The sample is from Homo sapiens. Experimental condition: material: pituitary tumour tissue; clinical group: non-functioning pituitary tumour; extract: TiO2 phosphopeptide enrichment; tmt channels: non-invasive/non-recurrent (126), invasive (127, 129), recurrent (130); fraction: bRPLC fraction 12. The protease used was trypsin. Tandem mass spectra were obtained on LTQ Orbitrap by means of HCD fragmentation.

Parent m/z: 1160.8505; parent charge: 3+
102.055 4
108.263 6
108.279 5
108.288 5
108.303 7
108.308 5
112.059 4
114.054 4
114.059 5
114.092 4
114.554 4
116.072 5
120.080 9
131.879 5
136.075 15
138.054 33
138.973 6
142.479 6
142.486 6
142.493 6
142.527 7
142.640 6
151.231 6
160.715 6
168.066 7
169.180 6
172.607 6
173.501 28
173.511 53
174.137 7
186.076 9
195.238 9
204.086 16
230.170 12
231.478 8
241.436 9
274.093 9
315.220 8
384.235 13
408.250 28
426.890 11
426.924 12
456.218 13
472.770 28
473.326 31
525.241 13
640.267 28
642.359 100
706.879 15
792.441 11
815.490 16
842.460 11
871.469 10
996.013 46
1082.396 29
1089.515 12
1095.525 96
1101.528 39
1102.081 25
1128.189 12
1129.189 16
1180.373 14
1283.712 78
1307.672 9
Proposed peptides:
#1 (+42.01)-AARDS(+79.97)DS(+79.97)EEDLVSYGTGLEPLEEGERPK(+229.16) (prob. 0.90)
Modifications: acetylation on the N-terminus, phosphorylation on S5, phosphorylation on S7 and a TMT 6/10/11-plex tag on K28 | Molecular formula: C137[13C]4H225N36[15N]O61P2 | Explained intensity: 47% | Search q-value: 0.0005 | Source protein: G patch domain-containing protein 1 (GPATCH1, Q9BRR8) | Position in protein: 2-29 | Neutral mass: 3479.530 Da | Residues whose order the peaks leave open: A2-D4, S5-D10, L11-V12, S13-G15, T16-L18, P20-E22, G24-E25, P27-K28
Annotated peaks: 473.326 = y2, 315.220 = y3++, 815.490 = y5, 408.250 = y5++, 472.770 = y6++, 1283.712 = y9, 642.359 = y9++, 706.879 = y10++, 842.460 = y13++, 996.013 = y16++, 1102.081 = y18++, 114.054 = b1, 456.218 = b4, 525.241 = b5-H3PO4, 640.267 = b6-H3PO4, 1180.373 = b10-H3PO4, 1128.189 = parent-H3PO4+++, 102.055 = immonium E, 136.075 = immonium Y, 230.170 = whole tag